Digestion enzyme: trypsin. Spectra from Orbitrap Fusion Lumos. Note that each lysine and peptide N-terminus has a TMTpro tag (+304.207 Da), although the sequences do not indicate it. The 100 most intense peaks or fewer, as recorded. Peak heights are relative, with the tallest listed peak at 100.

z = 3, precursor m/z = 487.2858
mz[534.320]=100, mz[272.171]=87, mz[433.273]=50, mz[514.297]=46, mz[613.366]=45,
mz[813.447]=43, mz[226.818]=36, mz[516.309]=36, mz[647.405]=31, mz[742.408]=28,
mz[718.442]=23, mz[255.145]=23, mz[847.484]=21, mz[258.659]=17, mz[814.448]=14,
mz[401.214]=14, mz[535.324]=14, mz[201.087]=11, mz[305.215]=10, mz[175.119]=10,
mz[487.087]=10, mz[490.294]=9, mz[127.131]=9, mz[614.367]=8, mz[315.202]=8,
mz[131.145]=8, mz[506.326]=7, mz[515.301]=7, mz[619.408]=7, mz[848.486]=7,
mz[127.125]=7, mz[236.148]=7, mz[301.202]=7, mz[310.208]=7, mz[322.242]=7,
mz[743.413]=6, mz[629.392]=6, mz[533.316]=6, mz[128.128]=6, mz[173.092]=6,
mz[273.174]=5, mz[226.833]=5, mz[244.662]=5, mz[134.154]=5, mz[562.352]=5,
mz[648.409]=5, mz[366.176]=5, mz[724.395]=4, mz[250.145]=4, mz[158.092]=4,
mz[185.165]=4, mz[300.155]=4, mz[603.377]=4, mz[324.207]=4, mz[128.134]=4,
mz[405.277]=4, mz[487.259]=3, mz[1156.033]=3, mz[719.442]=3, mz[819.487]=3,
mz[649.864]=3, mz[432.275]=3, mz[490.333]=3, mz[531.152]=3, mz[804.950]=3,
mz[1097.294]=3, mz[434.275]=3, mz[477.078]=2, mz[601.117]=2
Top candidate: QTLAEVIEPR
P(correct): 0.99
Molecular formula: C58[13C]7H111N15[15N]2O20; Theoretical neutral mass: 1458.8367 Da; Share of listed intensity explained: 81%; Cleavages seen: 9 of 9; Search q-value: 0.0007; Order not fixed by the main ion series: none
Matched peaks: b(2) 534.320, y(2) 272.171, b(1) 433.273, y(4) 514.297, y(5) 613.366, y(7) 813.447, b(2)-H2O 516.309, b(3) 647.405, y(6) 742.408, b(4) 718.442, y(2)-NH3 255.145, b(5) 847.484, y(7) iso1 814.448, y(3) 401.214, b(2) iso1 535.324, AE internal 201.087, whole tag 305.215, y(1) 175.119, tag reporter 127.131, y(5) iso1 614.367, tag reporter 131.145, a(2) 506.326, y(4) iso1 515.301, a(3) 619.408, b(5) iso1 848.486, tag reporter 127.125, y(6) iso1 743.413, b(3)-H2O 629.392, tag reporter 128.128, AE-CO internal 173.092, y(2) iso1 273.174, tag reporter 134.154, b(3) iso1 648.409, y(6)-H2O 724.395, y(1)-NH3 158.092, AEV internal 300.155, tag reporter 128.134, a(1) 405.277, b(4) iso1 719.442, a(5) 819.487, b(1) iso1 434.275